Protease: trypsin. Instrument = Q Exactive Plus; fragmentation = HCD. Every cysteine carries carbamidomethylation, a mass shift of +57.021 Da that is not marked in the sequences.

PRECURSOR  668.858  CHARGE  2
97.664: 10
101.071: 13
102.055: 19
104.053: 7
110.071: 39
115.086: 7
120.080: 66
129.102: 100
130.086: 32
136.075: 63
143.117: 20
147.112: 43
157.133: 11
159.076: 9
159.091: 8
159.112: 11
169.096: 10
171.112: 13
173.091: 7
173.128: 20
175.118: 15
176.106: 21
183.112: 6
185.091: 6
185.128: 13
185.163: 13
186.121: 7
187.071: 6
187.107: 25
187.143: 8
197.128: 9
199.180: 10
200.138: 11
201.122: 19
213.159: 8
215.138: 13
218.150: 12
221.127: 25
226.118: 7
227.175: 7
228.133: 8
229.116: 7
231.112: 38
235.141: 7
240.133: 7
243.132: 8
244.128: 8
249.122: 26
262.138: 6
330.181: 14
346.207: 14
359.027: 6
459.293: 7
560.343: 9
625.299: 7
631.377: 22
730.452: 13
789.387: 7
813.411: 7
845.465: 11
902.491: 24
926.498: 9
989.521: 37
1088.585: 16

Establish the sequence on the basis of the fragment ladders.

Converting the precursor at m/z 668.858 (2+) to neutral mass gives 1335.701 Da.

y-ion series, C-terminus onward, starting at 19.018 (water plus a proton):
y1 147.112: +128.094 = K
y2 218.150: +71.038 = A
y? 346.207: +128.057 = a gap that fits Q, or A + G (order open)
y? 459.293: +113.086 = L/I
y? 560.343: +101.050 = T
y? 631.377: +71.034 = A
y? 730.452: +99.075 = V
y? 845.465: +115.013 = D
y? 902.491: +57.026 = G
y? 989.521: +87.030 = S
y? 1088.585: +99.064 = V
Whole peptide (MH+) minus the last y ion: 248.12 = a gap that fits F + T (order open)

Putting the steps together: <gap 248.12>VSGDVATL<gap 128.057>AK. This is not a full sequence. L = Leu or Ile.

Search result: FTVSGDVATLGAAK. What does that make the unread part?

248.12: FT, 248.116 by calculation
128.057: GA, 128.059 by calculation
Calculated mass 1335.703 Da; observed 1335.701 Da.

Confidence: 99%
Ions assigned: 120.080: immonium F | 129.102: y1-H2O | 130.086: y1-NH3 | 143.117: internal VA-CO | 147.112: y1 | 159.112: internal VS-CO | 169.096: internal VS-H2O | 171.112: internal VA | 173.091: internal AT | 187.107: internal VS | 187.143: internal TL-CO | 197.128: internal TL-H2O | 200.138: y2-H2O | 201.122: y2-NH3 | 215.138: internal TL | 218.150: y2 | 221.127: a2 | 226.118: internal VSG-H2O | 231.112: b2-H2O | 244.128: internal VSG | 249.122: b2 | 330.181: b3-H2O | 346.207: y4 | 459.293: y5 | 560.343: y6 | 631.377: y7 | 730.452: y8 | 845.465: y9 | 902.491: y10 | 989.521: y11 | 1088.585: y12